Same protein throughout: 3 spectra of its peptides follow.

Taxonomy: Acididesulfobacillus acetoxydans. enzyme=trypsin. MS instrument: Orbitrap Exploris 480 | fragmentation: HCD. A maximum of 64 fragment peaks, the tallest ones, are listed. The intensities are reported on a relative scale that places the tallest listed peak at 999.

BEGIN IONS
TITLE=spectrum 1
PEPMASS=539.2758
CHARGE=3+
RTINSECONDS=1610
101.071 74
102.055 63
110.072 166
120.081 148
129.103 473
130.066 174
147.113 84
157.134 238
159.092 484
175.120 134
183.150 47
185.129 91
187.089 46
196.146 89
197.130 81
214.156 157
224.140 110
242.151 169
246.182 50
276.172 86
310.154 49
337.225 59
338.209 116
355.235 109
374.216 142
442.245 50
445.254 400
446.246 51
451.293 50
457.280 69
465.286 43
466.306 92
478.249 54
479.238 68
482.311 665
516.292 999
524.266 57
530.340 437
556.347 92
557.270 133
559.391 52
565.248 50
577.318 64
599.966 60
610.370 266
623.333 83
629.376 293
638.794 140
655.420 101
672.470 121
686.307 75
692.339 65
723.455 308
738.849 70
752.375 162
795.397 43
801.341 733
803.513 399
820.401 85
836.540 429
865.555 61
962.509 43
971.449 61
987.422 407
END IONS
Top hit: RDGLDEDWLAAAQR - probable
Peak annotations:
mz,ion
516.292,y5
801.341,b7
159.092,Imm-W
987.422,b8
445.254,y4
629.376,y6
374.216,y3
175.120,y1
557.270,b5
101.071,Imm-Q
102.055,Imm-E
442.245,b4
Likely also present: QLLLQPPLR/2 at m/z 539.35, with b2 242.151, b3 355.235, y4 482.311, y5 610.370, y6 723.455, y7 836.540

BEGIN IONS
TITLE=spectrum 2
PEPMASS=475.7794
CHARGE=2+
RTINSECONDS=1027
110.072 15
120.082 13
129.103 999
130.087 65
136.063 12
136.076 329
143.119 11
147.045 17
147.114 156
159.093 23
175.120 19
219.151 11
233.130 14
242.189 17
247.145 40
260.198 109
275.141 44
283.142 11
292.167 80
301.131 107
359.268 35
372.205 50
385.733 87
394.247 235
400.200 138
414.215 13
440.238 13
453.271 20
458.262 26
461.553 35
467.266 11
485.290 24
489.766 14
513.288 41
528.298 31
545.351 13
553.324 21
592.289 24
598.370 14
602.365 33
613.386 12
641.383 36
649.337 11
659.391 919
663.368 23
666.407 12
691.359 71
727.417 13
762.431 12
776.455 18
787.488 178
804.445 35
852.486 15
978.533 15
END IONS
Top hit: YKGGWVLK - secure
Peak annotations:
mz,ion
129.103,y1-H2O
659.391,y6
136.076,Imm-Y
394.247,y7++
787.488,y7
147.114,y1
400.200,int GGWV
260.198,y2
301.131,int GGW
385.733,y7-NH3++
292.167,b2
691.359,b6
130.087,y1-NH3
275.141,b2-NH3
359.268,y3
804.445,b7
602.365,y5
592.289,b5
159.093,Imm-W
663.368,a6
776.455,a7
242.189,y2-H2O
545.351,y4
467.266,prec-NH3++
Likely also present: GIVHGAGGLLLQHR/3 at m/z 476.61, with y1 175.120, y3 440.238, y4 553.324, y5 666.407, b9 762.431

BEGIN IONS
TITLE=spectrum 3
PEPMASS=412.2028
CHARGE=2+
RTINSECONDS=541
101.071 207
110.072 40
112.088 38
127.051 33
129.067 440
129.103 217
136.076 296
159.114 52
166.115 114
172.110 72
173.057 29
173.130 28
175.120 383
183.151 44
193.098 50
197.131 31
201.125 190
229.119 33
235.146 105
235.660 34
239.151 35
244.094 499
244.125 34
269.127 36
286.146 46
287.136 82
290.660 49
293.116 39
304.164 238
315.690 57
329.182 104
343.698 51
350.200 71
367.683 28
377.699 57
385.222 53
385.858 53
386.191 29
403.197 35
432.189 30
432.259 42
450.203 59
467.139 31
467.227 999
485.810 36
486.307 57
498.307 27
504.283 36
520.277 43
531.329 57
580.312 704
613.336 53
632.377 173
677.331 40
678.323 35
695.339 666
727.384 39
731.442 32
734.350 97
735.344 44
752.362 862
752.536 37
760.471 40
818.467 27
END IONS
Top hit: AGDLYER - secure
Peak annotations:
mz,ion
467.227,y3
752.362,y6
580.312,y4
695.339,y5
244.094,b3
129.067,b2
175.120,y1
136.076,Imm-Y
304.164,y2
101.071,a2
201.125,int DL-CO
734.350,y6-H2O
287.136,y2-NH3
450.203,y3-NH3
290.660,y4++
677.331,y5-H2O
293.116,int YE
112.088,Imm-R-NH3
403.197,prec-H2O++
229.119,int DL
173.057,int GD
367.683,y6-H2O++
Likely also present: VREIDNTSVTVERK/4 at m/z 412.23, with b3 385.222, y3 432.259, b4 498.307, y4 531.329, b5 613.336, y5 632.377, y6 731.442

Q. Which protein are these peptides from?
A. Nitrate reductase (DEACI_1356, A0A8S0VWC2).

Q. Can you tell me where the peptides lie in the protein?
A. YKGGWVLK (62-69), RDGLDEDWLAAAQR (312-325), AGDLYER (466-472).

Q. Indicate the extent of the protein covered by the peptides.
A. Residue count: 29 covered of 481 total (6%).